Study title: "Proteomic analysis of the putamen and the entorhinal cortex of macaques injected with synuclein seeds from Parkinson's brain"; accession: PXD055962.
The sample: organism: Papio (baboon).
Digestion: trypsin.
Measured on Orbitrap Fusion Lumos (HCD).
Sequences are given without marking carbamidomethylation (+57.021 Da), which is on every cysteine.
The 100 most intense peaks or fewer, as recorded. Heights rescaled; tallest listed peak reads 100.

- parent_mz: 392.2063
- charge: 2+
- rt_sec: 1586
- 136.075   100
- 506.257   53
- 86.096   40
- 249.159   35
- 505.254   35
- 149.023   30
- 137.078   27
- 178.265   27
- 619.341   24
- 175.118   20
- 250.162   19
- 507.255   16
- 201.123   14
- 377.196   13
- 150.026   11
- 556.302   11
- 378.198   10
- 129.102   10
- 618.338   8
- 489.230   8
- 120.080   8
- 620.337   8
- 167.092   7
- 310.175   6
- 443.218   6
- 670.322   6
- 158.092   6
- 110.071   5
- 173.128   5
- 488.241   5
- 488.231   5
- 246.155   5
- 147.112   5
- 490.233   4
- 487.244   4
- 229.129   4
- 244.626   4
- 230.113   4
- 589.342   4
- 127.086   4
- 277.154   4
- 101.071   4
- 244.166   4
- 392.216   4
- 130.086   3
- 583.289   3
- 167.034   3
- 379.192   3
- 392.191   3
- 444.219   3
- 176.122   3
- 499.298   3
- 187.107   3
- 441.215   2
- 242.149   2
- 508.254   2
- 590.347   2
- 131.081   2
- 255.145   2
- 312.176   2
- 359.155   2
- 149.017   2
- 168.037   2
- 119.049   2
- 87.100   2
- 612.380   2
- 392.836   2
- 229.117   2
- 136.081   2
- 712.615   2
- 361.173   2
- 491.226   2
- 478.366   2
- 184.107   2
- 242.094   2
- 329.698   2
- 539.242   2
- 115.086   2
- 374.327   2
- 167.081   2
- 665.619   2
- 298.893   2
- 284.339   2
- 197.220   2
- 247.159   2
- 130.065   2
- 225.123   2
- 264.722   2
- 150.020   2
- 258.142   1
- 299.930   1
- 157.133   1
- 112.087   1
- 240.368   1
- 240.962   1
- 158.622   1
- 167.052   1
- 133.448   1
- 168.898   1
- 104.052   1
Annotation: 147.112 (y1+ +K), 310.175 (y2+ +Y), 441.215 (y3+ +M), 583.289 (y5+ +AA), 670.322 (y6+ +S), 201.123 (b2+ +IS), 129.102 (y1-H2O+), 130.086 (y1-NH3+), 173.128 (a2+), 244.166 (a3+), 230.113 (SAA internal), 86.096 (immonium L/I), 104.052 (immonium M), 136.075 (immonium Y), 87.100 (immonium L/I 13C), 137.078 (immonium Y 13C)
Likeliest peptide: ISAAMYK
Estimated confidence: 95%
Modifications: none; Elemental formula: C35H58N8O10S; Calculated mass: 782.3997 Da; Mass error: -2.1 ppm; Intensity explained: 31%; From protein: Cytoplasmic FMR1-interacting protein (CYFIP2, A0A096N9L4); Protein positions: 796-802; Stretches of unproven order: none